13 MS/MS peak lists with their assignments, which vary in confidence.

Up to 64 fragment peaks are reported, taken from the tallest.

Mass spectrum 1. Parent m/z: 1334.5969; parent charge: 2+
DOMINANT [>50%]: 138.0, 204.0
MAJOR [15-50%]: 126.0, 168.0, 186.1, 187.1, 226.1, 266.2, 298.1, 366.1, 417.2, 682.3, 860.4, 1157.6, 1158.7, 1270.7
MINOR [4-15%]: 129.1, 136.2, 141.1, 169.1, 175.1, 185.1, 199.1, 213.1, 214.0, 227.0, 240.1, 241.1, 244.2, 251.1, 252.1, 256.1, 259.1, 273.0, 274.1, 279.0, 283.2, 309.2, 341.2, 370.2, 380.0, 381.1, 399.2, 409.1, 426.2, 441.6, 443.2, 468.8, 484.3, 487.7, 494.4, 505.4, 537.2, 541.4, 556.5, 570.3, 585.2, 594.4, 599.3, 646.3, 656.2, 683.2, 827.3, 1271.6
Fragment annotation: -
Best match: none found

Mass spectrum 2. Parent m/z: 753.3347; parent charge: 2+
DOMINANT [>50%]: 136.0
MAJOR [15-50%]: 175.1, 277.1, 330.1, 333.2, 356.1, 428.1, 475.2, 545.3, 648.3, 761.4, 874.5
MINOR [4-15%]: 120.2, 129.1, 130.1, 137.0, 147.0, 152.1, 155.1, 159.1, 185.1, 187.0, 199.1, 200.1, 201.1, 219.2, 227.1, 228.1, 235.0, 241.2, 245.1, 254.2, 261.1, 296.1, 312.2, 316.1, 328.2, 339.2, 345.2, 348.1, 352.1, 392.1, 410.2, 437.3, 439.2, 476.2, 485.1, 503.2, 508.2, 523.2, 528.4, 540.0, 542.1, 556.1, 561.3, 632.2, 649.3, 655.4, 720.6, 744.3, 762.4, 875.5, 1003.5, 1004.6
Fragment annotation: 175.1 y1; 333.2 y3; 545.3 y5; 648.3 y6; 761.4 y7; 874.5 y8; 1003.5 y9; 241.2 b2; 356.1 b3; 503.2 b4; 632.2 b5; 339.2 b3-NH3; 485.1 b4-H2O; 328.2 a3; 475.2 a4; 120.2 immonium F; 649.3 y6 isotope; 762.4 y7 isotope; 875.5 y8 isotope; 1004.6 y9 isotope
Best match: (pyro)-QEDFELLCPDGTR, confident
Calculated mass: 1504.6504 Da | Cleavages seen: 9 of 12 | Source protein: Serotransferrin (Tf, Q921I1) | Location: 576-588 | Organism: Mus musculus

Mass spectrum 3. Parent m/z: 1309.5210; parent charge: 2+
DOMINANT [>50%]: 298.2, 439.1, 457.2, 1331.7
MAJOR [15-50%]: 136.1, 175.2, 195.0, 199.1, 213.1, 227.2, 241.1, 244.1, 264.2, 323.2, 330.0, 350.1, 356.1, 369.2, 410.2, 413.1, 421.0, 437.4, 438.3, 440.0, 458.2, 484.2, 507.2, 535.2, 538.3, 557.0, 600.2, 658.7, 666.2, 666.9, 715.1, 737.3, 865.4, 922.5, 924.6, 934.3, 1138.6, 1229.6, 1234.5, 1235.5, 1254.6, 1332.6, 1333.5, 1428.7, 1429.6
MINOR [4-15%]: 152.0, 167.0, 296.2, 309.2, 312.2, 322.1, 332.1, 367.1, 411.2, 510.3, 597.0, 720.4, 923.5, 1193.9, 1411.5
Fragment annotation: -
Best match: no confident match

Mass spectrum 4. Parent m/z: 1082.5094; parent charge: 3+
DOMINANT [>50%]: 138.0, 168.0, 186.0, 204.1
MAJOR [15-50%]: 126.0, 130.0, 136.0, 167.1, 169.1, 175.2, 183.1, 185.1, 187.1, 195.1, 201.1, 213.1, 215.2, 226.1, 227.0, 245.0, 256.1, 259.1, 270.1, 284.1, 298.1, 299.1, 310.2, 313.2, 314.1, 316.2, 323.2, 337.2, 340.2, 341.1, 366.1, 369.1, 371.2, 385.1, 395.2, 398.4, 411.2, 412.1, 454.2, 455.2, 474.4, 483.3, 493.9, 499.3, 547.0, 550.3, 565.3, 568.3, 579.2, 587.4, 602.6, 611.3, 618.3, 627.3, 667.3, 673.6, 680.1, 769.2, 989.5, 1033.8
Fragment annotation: -
Best match: unassigned

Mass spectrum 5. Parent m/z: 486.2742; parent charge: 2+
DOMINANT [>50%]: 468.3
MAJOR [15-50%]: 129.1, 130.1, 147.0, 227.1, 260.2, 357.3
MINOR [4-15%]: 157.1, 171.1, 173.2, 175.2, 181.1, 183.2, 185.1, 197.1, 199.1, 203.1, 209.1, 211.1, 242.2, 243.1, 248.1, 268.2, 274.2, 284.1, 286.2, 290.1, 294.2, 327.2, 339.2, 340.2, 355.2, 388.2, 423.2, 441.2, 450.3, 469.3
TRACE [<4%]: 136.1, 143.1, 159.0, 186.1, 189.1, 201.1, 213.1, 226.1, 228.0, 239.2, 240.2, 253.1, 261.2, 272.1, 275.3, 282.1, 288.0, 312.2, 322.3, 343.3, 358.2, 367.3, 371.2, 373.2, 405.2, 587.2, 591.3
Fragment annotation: -
Best match: not identified

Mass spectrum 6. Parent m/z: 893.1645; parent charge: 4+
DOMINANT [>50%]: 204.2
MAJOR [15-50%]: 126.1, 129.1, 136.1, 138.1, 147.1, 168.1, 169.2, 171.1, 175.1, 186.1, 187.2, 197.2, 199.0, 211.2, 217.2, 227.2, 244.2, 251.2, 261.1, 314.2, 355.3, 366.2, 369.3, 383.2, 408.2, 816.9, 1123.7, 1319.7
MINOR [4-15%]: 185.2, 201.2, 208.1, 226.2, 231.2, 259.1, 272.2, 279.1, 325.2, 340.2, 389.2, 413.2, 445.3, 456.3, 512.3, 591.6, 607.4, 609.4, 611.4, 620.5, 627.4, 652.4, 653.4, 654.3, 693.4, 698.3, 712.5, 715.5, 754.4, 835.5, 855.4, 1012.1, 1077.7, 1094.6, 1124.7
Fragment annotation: -
Best match: no reliable match

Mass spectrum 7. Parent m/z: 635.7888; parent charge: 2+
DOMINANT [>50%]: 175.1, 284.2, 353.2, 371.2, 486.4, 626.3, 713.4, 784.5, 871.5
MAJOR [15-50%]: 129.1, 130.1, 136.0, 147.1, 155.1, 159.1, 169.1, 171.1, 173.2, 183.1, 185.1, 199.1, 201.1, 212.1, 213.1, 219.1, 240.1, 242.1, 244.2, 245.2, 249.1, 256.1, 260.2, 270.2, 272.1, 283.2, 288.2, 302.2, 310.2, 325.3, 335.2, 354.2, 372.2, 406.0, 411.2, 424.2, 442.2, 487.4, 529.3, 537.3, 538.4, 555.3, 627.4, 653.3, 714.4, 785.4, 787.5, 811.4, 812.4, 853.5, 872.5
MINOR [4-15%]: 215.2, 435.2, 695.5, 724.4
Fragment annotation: -
Best match: unidentified

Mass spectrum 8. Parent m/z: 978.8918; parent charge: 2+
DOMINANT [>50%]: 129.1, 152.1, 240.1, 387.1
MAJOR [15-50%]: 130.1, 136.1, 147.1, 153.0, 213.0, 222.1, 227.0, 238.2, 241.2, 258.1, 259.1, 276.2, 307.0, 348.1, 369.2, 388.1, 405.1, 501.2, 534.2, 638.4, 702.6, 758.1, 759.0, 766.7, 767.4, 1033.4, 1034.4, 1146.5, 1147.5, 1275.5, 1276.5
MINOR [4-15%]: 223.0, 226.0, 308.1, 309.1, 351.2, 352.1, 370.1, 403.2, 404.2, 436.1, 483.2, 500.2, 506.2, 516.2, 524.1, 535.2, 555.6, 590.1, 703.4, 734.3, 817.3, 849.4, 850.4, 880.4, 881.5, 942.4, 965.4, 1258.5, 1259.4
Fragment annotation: -
Best match: unidentified

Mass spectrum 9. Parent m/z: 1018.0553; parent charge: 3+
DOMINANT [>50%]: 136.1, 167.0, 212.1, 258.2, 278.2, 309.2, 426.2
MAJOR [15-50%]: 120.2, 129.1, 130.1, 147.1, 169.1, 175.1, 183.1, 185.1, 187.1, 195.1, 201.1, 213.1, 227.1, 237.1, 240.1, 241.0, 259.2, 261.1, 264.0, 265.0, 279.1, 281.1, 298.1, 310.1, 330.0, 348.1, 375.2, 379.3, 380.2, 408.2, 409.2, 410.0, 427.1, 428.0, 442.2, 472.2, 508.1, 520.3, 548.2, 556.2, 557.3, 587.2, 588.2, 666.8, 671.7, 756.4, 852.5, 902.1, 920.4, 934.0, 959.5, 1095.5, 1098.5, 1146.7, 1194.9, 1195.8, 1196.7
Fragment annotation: -
Best match: unassigned

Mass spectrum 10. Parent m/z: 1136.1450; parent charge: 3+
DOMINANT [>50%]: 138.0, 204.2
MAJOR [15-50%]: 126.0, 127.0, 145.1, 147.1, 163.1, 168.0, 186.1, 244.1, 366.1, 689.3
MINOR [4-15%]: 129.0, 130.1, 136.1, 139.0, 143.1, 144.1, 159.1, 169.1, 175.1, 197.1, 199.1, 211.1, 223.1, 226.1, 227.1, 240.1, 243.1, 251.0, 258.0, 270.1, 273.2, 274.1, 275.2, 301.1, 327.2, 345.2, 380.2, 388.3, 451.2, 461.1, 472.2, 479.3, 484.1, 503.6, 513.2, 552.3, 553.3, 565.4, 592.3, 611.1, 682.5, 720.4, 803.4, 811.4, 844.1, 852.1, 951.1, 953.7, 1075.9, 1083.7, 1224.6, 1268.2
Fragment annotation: -
Best match: none found

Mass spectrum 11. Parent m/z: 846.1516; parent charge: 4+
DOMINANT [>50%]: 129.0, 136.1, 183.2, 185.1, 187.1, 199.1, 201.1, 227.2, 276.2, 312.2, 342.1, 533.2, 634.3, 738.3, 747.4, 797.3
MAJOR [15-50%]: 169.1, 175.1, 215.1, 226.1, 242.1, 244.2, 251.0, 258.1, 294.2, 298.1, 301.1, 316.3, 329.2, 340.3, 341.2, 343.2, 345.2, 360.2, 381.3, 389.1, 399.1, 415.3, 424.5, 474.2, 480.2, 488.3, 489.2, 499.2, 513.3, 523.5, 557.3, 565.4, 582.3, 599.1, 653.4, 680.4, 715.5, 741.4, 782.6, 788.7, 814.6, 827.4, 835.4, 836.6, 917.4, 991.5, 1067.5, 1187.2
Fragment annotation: -
Best match: none found

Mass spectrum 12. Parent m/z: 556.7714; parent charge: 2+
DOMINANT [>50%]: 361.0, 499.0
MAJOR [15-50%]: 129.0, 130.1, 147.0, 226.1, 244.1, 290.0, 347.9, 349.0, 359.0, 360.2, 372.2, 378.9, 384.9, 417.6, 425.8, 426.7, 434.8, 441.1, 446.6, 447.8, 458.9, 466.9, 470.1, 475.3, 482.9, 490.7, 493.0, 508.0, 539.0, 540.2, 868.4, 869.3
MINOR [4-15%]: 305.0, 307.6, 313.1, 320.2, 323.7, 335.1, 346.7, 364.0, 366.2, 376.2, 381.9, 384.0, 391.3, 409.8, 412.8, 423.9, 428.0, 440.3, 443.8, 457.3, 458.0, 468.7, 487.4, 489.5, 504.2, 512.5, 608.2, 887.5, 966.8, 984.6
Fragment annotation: -
Best match: unassigned

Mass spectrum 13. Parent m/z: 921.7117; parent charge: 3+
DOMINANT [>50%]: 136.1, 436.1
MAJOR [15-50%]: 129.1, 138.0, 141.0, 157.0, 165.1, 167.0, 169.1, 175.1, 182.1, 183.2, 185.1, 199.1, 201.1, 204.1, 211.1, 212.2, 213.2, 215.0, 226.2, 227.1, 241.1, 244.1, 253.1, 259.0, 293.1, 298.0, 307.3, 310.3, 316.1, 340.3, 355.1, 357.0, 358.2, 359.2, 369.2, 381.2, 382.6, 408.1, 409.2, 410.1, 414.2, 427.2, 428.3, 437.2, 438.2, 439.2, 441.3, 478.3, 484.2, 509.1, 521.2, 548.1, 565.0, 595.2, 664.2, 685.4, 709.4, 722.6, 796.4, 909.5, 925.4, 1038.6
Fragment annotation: -
Best match: no reliable match

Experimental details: Organism(s): Mus musculus. Instrument for these spectra: Orbitrap Fusion Lumos. Fragment m/z values are accurate only to about 0.5.